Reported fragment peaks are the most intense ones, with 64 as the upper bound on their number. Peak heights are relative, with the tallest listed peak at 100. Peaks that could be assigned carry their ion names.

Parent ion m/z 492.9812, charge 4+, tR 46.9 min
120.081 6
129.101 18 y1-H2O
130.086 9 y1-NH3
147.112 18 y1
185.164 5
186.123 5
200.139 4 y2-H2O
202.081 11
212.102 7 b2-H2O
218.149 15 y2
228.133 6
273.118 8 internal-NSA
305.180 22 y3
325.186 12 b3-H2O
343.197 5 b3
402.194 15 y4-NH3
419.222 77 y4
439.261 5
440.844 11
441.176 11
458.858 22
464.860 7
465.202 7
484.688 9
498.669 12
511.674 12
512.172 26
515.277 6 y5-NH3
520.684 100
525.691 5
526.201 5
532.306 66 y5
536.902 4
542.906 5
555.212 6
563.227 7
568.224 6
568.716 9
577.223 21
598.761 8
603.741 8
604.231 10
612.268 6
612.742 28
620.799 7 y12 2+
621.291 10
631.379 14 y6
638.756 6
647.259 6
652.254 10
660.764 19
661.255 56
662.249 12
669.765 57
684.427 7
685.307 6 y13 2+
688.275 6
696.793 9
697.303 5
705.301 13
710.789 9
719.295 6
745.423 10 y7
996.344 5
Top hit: QTIPC[+57.0215]EGTDLANVLNSAK and a calcium ion in place of two protons (+37.947 Da), position not fixed by the fragments
Confidence: 0.90
Protein: Guanyl-specific ribonuclease pgl-3 (pgl-3, G5EBV6)
Protein positions: 486-503
Taxon: Caenorhabditis elegans

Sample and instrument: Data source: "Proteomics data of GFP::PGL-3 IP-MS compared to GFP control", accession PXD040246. The biological source of the sample is Caenorhabditis elegans. Proteins were cut into peptides with trypsin. Instrument and fragmentation method: Orbitrap Exploris 480, HCD.